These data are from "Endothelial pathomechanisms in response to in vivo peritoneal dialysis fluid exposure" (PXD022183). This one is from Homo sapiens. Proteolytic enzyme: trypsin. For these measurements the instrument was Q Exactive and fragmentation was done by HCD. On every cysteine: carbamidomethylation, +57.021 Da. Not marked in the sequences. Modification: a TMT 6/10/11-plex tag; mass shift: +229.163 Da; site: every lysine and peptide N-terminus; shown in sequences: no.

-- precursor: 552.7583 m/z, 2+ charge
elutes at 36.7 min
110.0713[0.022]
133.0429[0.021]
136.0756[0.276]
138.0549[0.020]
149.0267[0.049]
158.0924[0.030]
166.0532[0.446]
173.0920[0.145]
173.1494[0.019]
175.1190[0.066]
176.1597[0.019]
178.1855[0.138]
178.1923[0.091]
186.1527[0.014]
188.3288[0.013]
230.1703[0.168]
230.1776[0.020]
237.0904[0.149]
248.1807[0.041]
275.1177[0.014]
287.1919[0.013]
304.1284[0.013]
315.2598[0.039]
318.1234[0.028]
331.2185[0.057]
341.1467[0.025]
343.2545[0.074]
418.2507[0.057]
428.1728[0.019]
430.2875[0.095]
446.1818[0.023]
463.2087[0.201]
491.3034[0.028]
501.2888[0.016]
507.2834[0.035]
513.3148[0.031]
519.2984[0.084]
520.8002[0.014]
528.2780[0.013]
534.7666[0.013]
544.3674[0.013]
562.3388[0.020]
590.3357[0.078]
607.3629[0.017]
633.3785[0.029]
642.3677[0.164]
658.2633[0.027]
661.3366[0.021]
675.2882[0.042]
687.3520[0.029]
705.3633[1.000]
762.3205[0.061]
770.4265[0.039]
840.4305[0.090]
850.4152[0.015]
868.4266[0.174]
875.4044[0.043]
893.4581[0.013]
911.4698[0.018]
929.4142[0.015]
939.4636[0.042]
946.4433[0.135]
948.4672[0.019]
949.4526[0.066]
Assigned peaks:
m/z 166.05: y1 +M[Oxidation]
m/z 237.09: y2 +A
m/z 331.22: b1 +T
m/z 418.25: b2 +S
m/z 519.30: b3 +T
m/z 590.34: b4 +A
m/z 705.36: b5 +D
m/z 868.43: b6 +Y
m/z 939.46: b7 +A
m/z 173.09: y2-CH4SO
m/z 501.29: b3-H2O
m/z 687.35: b5-H2O
m/z 850.42: b6-H2O
m/z 491.30: a3
m/z 562.34: a4
m/z 840.43: a6
m/z 911.47: a7
m/z 136.08: Imm-Y
m/z 230.17: whole tag
Leading candidate: TSTADYAM[Oxidation] (confidence 0.99)
Mods: oxidation on M8 | Elemental formula: C43[13C]4H74N9[15N]O18S | Share of listed intensity explained: 60% | Backbone bonds with an ion: 7 of 7 | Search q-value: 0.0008 | Species: Homo sapiens | Measured neutral mass: 1103.502 Da | Peptide ends: one end was not made by the enzyme | Order not fixed by the main ion series: none